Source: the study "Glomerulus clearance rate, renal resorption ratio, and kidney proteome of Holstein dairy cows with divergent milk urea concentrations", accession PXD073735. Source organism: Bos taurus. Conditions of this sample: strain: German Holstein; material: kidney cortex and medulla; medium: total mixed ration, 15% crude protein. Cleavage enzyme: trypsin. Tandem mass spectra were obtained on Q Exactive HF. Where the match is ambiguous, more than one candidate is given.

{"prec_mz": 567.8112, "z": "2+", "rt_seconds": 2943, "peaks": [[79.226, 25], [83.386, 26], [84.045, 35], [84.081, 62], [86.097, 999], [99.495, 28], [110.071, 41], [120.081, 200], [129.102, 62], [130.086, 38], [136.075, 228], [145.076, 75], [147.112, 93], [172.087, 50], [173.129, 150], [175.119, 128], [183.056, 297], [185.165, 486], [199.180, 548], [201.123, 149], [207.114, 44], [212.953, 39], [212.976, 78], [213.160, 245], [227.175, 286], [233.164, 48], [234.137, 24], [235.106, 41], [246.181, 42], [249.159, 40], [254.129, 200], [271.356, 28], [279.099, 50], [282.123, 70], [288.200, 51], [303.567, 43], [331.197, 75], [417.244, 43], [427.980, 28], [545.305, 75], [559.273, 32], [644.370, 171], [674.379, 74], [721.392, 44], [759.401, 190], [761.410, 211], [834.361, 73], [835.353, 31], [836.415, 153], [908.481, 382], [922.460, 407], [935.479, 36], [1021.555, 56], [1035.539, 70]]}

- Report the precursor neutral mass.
  The neutral mass is 1133.608 Da, from (m/z − 1.00728) × 2.

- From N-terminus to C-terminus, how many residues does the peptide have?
  9 residues long.

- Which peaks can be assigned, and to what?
  84.045,imm. E-H2O
86.097,imm. L/I
136.075,imm. Y
175.119,y1
185.165,a2
213.160,b2
279.099,YD internal
288.200,y2
417.244,y3
545.305,y4
644.370,y5
759.401,y6
922.460,y7
1035.539,y8

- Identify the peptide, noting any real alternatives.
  {"VLYDVQELR": 0.99}